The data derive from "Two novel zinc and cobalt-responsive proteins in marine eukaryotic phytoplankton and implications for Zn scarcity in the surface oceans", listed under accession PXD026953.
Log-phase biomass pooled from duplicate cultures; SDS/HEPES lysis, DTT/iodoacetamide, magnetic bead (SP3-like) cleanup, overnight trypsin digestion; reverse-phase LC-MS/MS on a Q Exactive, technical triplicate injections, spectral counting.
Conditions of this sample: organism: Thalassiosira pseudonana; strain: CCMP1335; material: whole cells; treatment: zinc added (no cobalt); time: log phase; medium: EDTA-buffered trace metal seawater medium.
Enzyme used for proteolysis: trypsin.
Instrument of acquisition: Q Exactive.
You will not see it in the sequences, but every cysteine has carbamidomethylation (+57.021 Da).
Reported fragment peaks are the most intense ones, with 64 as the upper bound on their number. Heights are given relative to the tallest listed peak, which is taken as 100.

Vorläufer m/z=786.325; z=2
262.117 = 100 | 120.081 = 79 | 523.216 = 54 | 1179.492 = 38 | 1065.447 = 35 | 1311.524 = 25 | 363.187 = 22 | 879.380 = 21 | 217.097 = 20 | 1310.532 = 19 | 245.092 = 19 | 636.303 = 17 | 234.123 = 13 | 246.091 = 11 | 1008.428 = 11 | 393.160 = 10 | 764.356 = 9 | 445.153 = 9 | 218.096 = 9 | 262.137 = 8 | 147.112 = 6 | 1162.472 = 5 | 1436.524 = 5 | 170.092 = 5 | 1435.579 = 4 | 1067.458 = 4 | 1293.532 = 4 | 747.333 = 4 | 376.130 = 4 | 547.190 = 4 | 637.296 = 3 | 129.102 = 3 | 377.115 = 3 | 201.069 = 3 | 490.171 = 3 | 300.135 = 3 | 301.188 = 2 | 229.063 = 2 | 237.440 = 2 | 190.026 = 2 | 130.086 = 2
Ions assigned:
  147.112 y1 +K
  262.137 y2 +D
  363.187 y3 +T
  523.216 y4 +C
  636.303 y5 +I
  764.356 y6 +Q
  879.380 y7 +D
  1008.428 y8 +E
  1065.447 y9 +G
  1179.492 y10 +N
  262.117 b2 +FN
  393.160 b3 +M
  129.102 y1-18
  130.086 y1-17
  747.333 y6-17
  1162.472 y10-17
  245.092 b2-17
  376.130 b3-17
  490.171 b4-17
  547.190 b5-17
  234.123 a2
  218.096 int(NM-28)
  246.091 int(NM)
  120.081 imm. F
Best match: FNMNGEDQICTDK
ID confidence: 0.99
Explained intensity: 80%
Cleavages seen: 11 of 12
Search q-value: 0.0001
Protein: Kazal-like domain-containing protein (THAPSDRAFT_23813, B8C788)
Observed mass: 1570.635 Da